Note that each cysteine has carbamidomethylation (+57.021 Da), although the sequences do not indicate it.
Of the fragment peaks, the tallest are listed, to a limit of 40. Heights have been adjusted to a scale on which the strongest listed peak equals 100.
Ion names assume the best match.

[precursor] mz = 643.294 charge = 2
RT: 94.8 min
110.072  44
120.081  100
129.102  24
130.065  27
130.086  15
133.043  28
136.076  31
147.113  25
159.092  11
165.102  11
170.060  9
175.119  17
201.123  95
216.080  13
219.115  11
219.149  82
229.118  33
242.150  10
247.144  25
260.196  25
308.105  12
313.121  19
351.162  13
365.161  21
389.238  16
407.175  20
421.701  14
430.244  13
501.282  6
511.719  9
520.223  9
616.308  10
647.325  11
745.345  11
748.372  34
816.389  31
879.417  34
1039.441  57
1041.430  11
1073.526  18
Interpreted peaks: y1 +K (147.113) | y2 +L (260.196) | y3 +E (389.238) | y5 +EE (647.325) | y6 +T (748.372) | y7 +M (879.417) | y8 +C (1039.441) | y8^2 (520.223) | b2 +VF (247.144) | b3 +C (407.175) | y1-18 (129.102) | y1-17 (130.086) | a2 (219.149) | internal FC (308.105) | F immonium (120.081) | C(cam) immonium (133.043)
Interpretation: VFCMTEEELK
Reliability: 0.99
Formula: C55H88N12O19S2
Explained intensity: 51%
Bonds covered: 7 of 9
Source protein: Actin-histidine N-methyltransferase (SETD3, Q86TU7)
Observed mass: 1284.573 Da
Order taken from the database: V1-F2

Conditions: The analysed material came from Homo sapiens. Sample conditions: material: peripheral blood mononuclear cell nuclear extract; treatment: none (nuclear proteome); extract: nuclear extract, FASP digest; method: label-free, SAX fractionation; fraction: SAX pH 5. Proteins were subjected to digestion with trypsin. Frag. method: HCD.